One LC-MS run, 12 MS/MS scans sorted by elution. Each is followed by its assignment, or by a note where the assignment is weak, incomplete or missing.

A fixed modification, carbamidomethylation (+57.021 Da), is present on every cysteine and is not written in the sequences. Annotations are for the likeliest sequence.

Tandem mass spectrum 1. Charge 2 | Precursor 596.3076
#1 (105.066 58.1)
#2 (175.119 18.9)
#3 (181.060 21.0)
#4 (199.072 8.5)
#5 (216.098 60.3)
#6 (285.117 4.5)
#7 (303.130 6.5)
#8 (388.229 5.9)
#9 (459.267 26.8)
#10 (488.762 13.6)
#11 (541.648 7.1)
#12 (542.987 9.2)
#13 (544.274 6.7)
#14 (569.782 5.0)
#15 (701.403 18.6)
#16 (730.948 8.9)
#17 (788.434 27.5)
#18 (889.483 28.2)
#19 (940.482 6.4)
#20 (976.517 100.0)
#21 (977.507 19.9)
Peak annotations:
175.119: y1
388.229: y3
459.267: y4
701.403: y5
788.434: y6
889.483: y7
976.517: y8
488.762: y8 2+
216.098: b2
303.130: b3
544.274: y9-NH3 2+
199.072: b2-NH3
285.117: b3-H2O
Best match: SQSTSK[GG]ANVR
Confidence in the match: high

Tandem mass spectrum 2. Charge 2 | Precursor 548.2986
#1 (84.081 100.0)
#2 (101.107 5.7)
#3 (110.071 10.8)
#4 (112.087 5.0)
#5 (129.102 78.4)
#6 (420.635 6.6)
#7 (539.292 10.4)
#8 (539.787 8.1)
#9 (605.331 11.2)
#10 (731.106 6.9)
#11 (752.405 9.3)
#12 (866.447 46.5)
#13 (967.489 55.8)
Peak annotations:
605.331: y4
752.405: y5
866.447: y6
967.489: y7
101.107: a1
539.292: p-H2O 2+
539.787: p-NH3 2+
84.081: imm(K-NH3)
112.087: imm(R-NH3)
Best match: KTNFTK[GG]SR
Confidence in the match: high

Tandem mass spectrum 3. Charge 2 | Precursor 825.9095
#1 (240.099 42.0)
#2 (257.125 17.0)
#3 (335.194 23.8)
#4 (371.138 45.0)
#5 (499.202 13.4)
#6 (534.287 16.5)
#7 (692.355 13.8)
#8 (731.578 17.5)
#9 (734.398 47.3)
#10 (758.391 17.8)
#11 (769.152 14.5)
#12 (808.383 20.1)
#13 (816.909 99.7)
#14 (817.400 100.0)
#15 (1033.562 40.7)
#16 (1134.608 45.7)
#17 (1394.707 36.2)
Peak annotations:
335.194: y3
534.287: y5
734.398: y7
1033.562: y9
1134.608: y10
1394.707: y12
257.125: b2
240.099: b2-NH3
371.138: b3-NH3
499.202: b4-H2O
816.909: p-H2O 2+
817.400: p-NH3 2+
Best match: QQMETGK[GG]SLAQTSK
Confidence in the match: fairly high

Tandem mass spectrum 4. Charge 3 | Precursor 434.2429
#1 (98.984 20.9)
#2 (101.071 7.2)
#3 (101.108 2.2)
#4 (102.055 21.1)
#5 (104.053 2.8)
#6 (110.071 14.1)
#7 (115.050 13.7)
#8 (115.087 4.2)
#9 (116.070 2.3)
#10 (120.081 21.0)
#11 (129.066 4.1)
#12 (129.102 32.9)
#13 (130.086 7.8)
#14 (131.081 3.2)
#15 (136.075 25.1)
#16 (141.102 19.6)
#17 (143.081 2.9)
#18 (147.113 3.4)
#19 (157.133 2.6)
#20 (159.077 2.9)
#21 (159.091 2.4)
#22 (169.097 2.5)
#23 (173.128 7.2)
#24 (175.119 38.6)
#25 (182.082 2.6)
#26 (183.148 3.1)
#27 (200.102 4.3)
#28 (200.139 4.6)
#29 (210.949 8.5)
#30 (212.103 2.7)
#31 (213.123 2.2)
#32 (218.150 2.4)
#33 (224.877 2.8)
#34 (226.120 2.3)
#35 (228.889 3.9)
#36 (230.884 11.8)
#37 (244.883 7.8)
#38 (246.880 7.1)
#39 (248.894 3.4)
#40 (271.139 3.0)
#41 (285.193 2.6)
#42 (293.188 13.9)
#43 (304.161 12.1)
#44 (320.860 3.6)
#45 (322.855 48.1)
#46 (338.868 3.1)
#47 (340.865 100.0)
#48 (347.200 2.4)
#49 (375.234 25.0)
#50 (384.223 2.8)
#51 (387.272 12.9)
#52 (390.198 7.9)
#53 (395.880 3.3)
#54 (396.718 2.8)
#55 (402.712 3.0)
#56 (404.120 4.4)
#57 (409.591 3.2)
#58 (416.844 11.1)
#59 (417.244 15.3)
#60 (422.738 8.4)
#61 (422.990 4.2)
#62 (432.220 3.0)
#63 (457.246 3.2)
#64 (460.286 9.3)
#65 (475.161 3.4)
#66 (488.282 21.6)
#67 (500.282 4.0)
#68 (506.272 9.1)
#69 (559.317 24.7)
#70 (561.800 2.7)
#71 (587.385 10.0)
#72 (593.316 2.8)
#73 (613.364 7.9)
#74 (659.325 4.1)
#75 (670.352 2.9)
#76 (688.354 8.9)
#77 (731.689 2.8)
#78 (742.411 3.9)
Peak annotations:
175.119: y1
304.161: y2
417.244: y3
488.282: y4
559.317: y5
688.354: y6
500.282: b3
613.364: b4
742.411: b5
670.352: y6-H2O
101.108: a1
102.055: imm(E)
Best match: KK[GG]EIEAAIER
Confidence in the match: medium
Also possible: K[GG]KEIEAAIER [very low]
Positional isomers that this scan does not fully resolve.

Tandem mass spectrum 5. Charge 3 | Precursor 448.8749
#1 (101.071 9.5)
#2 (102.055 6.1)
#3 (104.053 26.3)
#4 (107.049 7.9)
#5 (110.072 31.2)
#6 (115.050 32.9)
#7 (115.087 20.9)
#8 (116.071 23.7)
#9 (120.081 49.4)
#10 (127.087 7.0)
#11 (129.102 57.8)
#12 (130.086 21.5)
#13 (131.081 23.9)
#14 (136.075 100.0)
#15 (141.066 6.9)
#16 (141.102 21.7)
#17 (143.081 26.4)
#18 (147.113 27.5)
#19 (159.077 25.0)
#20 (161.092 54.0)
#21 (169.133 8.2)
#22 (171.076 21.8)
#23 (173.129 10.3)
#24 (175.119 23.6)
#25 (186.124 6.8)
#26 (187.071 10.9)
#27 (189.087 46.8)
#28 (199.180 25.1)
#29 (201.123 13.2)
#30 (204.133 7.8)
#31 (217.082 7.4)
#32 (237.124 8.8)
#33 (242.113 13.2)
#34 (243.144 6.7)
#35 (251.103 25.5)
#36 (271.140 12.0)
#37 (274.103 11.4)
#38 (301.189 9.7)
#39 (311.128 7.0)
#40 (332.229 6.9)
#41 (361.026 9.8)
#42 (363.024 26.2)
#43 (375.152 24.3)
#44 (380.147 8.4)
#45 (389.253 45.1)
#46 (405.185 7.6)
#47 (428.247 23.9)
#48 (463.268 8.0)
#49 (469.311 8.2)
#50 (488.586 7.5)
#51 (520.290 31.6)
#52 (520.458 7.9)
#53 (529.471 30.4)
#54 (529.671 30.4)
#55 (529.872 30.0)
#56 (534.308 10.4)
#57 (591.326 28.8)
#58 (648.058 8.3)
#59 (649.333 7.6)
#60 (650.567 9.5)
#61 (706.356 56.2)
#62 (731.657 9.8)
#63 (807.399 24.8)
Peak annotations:
147.113: y1
389.253: y2
520.290: y3
591.326: y4
706.356: y5
807.399: y6
189.087: b2
375.152: b4
129.102: y1-H2O
130.086: y1-NH3
171.076: b2-H2O
242.113: b3-H2O
161.092: a2
274.103: int SAD
380.147: int DYT
104.053: imm(M)
136.075: imm(Y)
Best match: TSADYTDAMK[GG]K
Confidence in the match: high

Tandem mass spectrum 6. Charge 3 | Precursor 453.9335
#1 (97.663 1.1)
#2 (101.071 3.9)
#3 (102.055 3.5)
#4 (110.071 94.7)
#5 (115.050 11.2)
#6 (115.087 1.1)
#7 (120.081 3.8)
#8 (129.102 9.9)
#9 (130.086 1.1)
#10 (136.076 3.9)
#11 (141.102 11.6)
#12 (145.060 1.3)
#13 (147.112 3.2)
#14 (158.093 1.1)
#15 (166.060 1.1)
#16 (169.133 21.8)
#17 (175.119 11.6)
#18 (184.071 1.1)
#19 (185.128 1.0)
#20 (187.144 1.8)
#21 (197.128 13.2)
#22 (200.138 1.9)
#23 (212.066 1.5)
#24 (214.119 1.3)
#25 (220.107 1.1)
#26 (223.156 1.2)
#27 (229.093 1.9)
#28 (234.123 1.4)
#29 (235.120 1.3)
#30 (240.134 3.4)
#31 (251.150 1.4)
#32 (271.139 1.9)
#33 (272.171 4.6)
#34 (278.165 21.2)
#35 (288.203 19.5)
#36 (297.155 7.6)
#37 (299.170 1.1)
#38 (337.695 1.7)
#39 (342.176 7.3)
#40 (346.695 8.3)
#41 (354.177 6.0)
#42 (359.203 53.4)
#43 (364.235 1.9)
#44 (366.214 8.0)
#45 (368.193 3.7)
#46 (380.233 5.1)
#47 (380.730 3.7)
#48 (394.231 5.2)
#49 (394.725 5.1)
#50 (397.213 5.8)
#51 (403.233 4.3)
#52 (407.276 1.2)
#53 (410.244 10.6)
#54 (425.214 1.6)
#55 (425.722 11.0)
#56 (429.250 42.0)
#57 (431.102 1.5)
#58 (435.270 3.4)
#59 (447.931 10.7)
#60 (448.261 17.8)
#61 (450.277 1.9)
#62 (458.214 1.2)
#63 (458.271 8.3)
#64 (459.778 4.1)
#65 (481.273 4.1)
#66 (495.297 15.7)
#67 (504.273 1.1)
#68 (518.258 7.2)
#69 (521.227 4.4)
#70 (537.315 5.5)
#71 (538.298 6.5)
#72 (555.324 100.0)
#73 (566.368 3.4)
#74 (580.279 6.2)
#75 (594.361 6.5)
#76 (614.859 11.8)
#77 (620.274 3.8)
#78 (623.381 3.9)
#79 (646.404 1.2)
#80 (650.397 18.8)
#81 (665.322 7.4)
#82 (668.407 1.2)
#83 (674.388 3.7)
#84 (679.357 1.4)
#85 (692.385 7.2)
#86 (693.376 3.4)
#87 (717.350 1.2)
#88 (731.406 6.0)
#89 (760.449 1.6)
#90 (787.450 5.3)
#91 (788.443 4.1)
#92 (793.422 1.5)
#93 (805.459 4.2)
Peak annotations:
175.119: y1
359.203: y3
458.271: y4
692.385: y6
346.695: y6 2+
459.778: y8 2+
495.297: y9 2+
555.324: b4
278.165: b4 2+
668.407: b5
805.459: b6
403.233: b6 2+
158.093: y1-NH3
342.176: y3-NH3
354.177: b2-NH3
425.214: b3-NH3
537.315: b4-H2O
538.298: b4-NH3
650.397: b5-H2O
787.450: b6-H2O
788.443: b6-NH3
394.231: b6-H2O 2+
394.725: b6-NH3 2+
101.071: a1
447.931: p-H2O 3+
448.261: p-NH3 3+
169.133: int PV-CO
185.128: int AL
197.128: int PV
223.156: int LH-CO
235.120: int HP
251.150: int LH
364.235: int LLH
435.270: int ALLH
110.071: imm(H)
Best match: QK[GG]ALLHPVPSR
Confidence in the match: high

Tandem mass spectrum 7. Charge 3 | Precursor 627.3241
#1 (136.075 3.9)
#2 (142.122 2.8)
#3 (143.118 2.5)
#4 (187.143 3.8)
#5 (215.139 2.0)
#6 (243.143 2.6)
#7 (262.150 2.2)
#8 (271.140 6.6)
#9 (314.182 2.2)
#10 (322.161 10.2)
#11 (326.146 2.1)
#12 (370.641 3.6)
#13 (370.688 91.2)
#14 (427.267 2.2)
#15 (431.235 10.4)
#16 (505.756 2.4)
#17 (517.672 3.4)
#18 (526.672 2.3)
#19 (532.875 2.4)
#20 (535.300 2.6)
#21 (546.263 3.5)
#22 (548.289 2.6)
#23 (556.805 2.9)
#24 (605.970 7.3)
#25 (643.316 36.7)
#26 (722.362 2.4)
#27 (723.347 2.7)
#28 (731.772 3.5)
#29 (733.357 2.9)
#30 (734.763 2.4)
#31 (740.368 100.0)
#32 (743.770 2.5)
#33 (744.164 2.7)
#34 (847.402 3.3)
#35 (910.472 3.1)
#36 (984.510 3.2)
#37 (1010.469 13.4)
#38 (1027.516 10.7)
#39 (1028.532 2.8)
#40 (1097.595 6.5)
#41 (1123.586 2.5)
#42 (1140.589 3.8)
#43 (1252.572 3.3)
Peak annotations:
1140.589: y9
643.316: b5
740.368: b6
243.143: y1-H2O
1123.586: y9-NH3
722.362: b6-H2O
723.347: b6-NH3
136.075: imm(Y)
Best match: [Acetyl]-MENLLPPSGFSYLKK[GG]
Confidence in the match: very low

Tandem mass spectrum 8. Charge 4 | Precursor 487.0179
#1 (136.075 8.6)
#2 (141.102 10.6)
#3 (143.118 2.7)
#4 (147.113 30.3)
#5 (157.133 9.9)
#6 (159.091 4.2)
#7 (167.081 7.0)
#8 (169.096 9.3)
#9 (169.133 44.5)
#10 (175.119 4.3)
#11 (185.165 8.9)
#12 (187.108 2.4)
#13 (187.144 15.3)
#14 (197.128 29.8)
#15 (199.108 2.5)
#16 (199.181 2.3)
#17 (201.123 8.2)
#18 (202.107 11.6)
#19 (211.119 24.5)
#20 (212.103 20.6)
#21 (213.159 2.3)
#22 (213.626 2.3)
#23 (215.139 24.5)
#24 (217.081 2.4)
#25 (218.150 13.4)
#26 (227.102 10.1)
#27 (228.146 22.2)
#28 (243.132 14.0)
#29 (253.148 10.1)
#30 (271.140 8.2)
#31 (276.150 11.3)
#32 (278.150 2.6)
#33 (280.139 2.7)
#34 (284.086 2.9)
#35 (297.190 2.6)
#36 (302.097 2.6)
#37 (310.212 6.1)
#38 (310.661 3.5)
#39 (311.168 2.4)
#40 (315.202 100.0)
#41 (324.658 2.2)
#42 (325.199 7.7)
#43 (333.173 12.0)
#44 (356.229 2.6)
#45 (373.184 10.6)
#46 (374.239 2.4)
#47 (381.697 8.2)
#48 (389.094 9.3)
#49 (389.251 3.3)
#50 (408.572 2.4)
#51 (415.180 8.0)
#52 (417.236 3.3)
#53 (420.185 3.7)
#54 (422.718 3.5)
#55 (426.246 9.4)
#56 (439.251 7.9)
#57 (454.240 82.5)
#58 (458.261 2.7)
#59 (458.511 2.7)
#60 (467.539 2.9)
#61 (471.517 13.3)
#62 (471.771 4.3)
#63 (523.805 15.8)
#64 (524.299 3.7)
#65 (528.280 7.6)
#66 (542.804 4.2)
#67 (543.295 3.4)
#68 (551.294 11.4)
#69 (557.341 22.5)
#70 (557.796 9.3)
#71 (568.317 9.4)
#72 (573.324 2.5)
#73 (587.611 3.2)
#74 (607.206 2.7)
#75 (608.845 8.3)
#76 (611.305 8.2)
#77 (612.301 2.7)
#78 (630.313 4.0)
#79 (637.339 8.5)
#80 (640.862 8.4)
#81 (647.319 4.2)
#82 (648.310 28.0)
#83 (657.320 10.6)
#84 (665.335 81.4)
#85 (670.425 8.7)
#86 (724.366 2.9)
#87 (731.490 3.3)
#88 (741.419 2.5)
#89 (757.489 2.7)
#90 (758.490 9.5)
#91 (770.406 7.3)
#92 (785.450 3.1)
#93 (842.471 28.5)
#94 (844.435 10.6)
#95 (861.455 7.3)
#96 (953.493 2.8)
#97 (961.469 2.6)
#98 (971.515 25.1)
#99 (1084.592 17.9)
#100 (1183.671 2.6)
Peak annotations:
147.113: y1
218.150: y2
315.202: y3
557.341: y4
670.425: y5
785.450: y6
842.471: y7
971.515: y8
1084.592: y9
542.804: y9 2+
1183.671: y10
640.862: y11 2+
228.146: b2
325.199: b3
454.240: b4
551.294: b5
276.150: b5 2+
665.335: b6
333.173: b6 2+
381.697: b7 2+
861.455: b8
201.123: y2-NH3
297.190: y3-H2O
211.119: b2-NH3
647.319: b6-H2O
648.310: b6-NH3
324.658: b6-NH3 2+
373.184: b7-NH3 2+
844.435: b8-NH3
422.718: b8-NH3 2+
543.295: b10-H2O 2+
426.246: a4
637.339: a6
141.102: int PA-CO
169.096: int PA
169.133: int PV-CO
185.165: int VI-CO
197.128: int PV
199.108: int PE-CO
212.103: int PN
213.159: int VI
215.139: int IE-CO
227.102: int PE
243.132: int IE
284.086: int EGD-H2O
302.097: int EGD
310.212: int PVI
356.229: int LK[GG]
415.180: int IEGD
439.251: int PVIE
528.280: int GDLK[GG]
611.305: int PVIEGD
Best match: ARPEPNPVIEGDLK[GG]PAK
Confidence in the match: high

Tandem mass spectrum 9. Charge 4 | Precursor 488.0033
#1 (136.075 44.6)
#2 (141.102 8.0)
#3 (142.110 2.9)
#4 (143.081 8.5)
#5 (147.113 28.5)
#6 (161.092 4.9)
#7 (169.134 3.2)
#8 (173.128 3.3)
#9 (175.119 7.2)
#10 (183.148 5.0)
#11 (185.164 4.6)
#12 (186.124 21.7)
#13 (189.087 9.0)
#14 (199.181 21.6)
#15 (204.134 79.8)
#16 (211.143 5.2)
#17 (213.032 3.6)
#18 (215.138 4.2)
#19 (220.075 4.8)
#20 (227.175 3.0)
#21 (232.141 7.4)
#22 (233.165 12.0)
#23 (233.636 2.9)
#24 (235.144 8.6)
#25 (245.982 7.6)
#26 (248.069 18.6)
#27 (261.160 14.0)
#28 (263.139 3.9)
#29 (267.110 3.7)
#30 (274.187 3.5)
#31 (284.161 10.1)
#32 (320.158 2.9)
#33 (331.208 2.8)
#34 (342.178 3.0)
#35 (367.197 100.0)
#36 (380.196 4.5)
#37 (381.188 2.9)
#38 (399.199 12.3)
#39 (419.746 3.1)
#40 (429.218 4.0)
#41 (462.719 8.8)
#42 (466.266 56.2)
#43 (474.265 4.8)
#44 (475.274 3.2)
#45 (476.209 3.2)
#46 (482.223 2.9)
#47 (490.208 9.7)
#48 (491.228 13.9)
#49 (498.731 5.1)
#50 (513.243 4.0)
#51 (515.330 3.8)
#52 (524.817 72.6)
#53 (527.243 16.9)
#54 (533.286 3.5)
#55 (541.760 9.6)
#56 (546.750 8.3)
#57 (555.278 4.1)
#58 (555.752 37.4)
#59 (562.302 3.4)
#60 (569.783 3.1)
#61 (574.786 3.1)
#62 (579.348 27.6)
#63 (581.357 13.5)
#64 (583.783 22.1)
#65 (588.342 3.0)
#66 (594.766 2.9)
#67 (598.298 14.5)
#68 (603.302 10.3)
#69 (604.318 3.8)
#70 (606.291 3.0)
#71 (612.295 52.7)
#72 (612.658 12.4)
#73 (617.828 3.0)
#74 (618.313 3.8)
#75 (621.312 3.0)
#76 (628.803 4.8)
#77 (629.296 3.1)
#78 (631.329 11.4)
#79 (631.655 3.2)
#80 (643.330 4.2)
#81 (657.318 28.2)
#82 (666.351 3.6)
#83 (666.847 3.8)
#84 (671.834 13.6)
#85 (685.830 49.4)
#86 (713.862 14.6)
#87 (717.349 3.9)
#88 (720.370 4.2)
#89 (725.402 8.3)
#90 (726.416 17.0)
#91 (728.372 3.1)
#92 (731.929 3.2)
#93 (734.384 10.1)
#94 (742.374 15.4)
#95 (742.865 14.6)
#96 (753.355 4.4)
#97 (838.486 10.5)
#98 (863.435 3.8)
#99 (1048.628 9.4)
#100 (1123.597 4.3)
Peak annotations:
147.113: y1
204.134: y2
367.197: y3
466.266: y4
233.636: y4 2+
579.348: y5
726.416: y6
617.828: y10 2+
666.351: y11 2+
248.069: b2
490.208: b3
491.228: b7 2+
555.752: b8 2+
612.295: b9 2+
685.830: b10 2+
742.374: b11 2+
186.124: y2-H2O
482.223: b7-H2O 2+
546.750: b8-H2O 2+
220.075: a2
233.165: int LF-CO
235.144: int VY-CO
261.160: int LF
263.139: int VY
267.110: int EH
320.158: int VYG
606.291: int PEHEL
753.355: int PEHELF
136.075: imm(Y)
666.847: y11 2+ 13C
Best match: SCK[GG]KPEHELFLVYGK
Confidence in the match: fairly high
Also possible: SCKK[GG]PEHELFLVYGK [very low]
Positional isomers that this scan does not fully resolve.

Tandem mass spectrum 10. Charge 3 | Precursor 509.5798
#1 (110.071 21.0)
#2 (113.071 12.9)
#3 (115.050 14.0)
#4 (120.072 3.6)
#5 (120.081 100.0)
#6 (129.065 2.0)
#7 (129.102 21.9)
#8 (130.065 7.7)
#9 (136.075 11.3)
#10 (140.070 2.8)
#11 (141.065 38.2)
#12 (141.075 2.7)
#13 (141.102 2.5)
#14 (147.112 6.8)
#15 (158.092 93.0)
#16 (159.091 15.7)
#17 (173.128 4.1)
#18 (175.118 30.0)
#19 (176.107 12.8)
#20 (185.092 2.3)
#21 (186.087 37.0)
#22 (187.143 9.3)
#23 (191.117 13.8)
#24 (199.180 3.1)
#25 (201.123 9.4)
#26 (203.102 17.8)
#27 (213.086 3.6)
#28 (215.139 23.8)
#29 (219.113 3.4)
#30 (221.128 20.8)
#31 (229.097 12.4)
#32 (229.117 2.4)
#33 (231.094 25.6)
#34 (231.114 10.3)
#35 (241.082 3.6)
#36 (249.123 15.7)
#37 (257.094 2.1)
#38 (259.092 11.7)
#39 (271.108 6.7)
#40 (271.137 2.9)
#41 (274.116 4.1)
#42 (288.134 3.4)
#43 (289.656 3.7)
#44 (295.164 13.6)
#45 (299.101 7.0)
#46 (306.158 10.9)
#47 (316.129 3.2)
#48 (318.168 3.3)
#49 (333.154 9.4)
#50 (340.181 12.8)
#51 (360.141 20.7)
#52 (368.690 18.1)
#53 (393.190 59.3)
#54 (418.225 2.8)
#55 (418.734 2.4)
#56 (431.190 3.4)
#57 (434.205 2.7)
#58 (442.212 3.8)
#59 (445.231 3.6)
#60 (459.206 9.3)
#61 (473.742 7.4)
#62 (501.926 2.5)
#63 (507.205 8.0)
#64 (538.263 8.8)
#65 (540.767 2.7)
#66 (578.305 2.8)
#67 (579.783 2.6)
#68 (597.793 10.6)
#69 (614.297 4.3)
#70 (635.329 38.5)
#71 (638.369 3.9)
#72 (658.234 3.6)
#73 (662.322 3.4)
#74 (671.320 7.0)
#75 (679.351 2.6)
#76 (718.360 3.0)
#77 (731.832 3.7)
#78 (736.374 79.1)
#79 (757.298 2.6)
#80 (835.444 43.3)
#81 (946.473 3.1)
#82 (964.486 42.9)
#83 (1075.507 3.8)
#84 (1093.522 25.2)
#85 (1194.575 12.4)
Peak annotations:
175.118: y1
306.158: y2
393.190: y3
635.329: y4
318.168: y4 2+
736.374: y5
368.690: y5 2+
835.444: y6
418.225: y6 2+
964.486: y7
1093.522: y8
1194.575: y9
597.793: y9 2+
671.320: y10 2+
186.087: b2
333.154: b3
434.205: b4
718.360: y5-H2O
946.473: y7-H2O
473.742: y7-H2O 2+
1075.507: y8-H2O
538.263: y8-H2O 2+
662.322: y10-H2O 2+
316.129: b3-NH3
158.092: a2
173.128: int VT-CO
191.117: int AF-CO
201.123: int VT
219.113: int AF
221.128: int FT-CO
229.117: int EV
231.114: int FT-H2O
241.082: int EE-H2O
249.123: int FT
259.092: int EE
360.141: int TEE
459.206: int TEEV
507.205: int FTEE
120.081: imm(F)
Best match: NAFTEEVTK[GG]SMR
Confidence in the match: high

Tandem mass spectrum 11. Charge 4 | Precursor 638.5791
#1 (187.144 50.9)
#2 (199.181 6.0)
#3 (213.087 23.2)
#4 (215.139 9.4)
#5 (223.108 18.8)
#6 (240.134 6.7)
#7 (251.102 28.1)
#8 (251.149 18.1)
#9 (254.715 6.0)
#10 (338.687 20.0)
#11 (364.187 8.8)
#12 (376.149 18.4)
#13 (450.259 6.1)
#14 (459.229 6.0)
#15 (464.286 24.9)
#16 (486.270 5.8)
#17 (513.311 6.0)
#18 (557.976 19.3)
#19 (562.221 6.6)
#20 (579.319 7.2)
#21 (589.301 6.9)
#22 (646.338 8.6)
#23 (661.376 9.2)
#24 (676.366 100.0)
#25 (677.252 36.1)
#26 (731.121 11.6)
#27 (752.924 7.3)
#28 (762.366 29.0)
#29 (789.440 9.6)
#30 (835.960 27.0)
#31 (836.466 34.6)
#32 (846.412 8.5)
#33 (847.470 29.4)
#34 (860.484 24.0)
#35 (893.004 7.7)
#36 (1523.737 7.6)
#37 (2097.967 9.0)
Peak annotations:
464.286: y4
579.319: y5
676.366: y6
338.687: y6 2+
789.440: y7
860.484: y8
251.149: b2
847.470: b7
1523.737: b12
762.366: b12 2+
846.412: b14 2+
213.087: int PD
240.134: int PAA
376.149: int PDY
677.252: int PDYWD
Best match: LHGPK[GG]SIPDYWDPAALPDLGFK
Confidence in the match: fairly high

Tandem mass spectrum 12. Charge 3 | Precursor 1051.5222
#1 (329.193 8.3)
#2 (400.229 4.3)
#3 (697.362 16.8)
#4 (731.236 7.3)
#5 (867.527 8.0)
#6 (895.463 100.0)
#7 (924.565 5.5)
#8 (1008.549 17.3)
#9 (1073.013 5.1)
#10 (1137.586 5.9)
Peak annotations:
329.193: y3
400.229: y4
697.362: y7
895.463: y9
1008.549: y10
1137.586: y11
867.527: b7
924.565: b8
1073.013: b18 2+
Best match: LDVIK[GG]ALGYWGDPEDTQELPTPEAAPGR
Confidence in the match: fairly high

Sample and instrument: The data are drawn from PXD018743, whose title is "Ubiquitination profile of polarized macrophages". Origin (species): Mus musculus. The study profiles protein ubiquitination in mouse macrophages polarized by different stimuli. Macrophages treated with PBS (control), LPS (pro-inflammatory) or IL-4 (alternative stimulation) were subjected to ubiquitin-remnant (K-ε-GG) peptide enrichment and label-free LC-MS/MS, one run per condition. Conditions of this sample: material: macrophages; treatment: lipopolysaccharide; extract: K-ε-GG ubiquitin remnant peptide enrichment. For digestion, trypsin was used. Fragment spectra were generated by HCD and measured on Q Exactive.